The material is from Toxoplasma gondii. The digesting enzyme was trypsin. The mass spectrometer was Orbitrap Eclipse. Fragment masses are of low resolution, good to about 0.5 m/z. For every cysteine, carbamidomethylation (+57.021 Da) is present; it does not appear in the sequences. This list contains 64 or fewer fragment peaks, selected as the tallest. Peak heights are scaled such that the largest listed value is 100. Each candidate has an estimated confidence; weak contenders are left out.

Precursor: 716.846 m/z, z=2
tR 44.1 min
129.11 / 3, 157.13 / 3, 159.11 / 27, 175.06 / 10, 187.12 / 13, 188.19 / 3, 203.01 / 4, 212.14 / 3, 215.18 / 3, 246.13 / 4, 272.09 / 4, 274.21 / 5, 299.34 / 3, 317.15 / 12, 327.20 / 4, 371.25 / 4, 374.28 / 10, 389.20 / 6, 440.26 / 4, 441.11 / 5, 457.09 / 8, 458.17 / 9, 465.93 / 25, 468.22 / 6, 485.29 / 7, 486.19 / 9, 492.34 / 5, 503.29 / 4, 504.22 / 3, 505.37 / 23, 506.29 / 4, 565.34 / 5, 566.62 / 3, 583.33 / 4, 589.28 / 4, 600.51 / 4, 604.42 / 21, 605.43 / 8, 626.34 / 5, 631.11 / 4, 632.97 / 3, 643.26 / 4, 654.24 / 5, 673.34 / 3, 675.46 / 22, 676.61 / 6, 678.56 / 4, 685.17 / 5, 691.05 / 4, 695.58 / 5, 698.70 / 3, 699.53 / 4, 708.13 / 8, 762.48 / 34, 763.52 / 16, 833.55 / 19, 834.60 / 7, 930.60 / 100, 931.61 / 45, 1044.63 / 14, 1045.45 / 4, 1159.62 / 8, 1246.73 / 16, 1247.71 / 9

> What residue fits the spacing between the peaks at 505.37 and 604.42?
Observed 99.05, residue mass 99.07, matched to valine (V).

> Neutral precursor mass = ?
1431.677 Da, calculated as (m/z − 1.00728) × 2.

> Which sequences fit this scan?
SVSDNPASAVMQAR, probability 0.99

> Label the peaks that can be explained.
175.06: y1, 374.28: y3, 505.37: y4, 604.42: y5, 675.46: y6, 762.48: y7, 833.55: y8, 930.60: y9, 465.93: y9++, 1044.63: y10, 1246.73: y12, 187.12: b2, 274.21: b3, 389.20: b4, 503.29: b5, 157.13: y1-H2O, 371.25: b4-H2O, 485.29: b5-H2O, 486.19: b5-NH3, 583.33: b6-NH3, 159.11: a2, 708.13: parent-H2O++, 506.29: y4 isotope, 605.43: y5 isotope, 676.61: y6 isotope, 763.52: y7 isotope, 834.60: y8 isotope, 931.61: y9 isotope, 1045.45: y10 isotope, 1247.71: y12 isotope

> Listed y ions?
y1, y3, y4, y5, y6, y7, y8, y9, y10 and y12.

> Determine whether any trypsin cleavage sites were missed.
None present.